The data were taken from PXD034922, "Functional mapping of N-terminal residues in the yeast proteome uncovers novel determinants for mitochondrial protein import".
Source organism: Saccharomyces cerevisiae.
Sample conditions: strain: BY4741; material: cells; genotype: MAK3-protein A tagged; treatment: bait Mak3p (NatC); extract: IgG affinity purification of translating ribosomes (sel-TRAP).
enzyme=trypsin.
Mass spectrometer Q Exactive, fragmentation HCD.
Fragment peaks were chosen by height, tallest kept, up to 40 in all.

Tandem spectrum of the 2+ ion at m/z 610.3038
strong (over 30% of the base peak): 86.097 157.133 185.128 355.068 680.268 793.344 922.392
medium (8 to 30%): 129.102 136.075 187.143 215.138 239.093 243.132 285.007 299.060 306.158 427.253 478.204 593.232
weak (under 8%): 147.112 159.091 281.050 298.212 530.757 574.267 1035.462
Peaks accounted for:
ion	m/z
y2	306.158
y4	478.204
y5	593.232
y6	680.268
y7	793.344
y8	922.392
y9	1035.462
b2	185.128
b3	298.212
b4	427.253
a2	157.133
int IE-CO	215.138
int IE	243.132
Imm-L/I	86.097
Hits:
#1 ALIELSN[Deamidated]GDMR [firm]
Monoisotopic mass: 1218.5914 Da
Mass error: +1.3 ppm
Backbone bonds with an ion: 7 of 10
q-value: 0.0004
Protein match: Replication factor C subunit 3 (RFC3, P38629)
Location: 196-206
Residues whose order the peaks leave open: A1-L2, G8-D9, M10-R11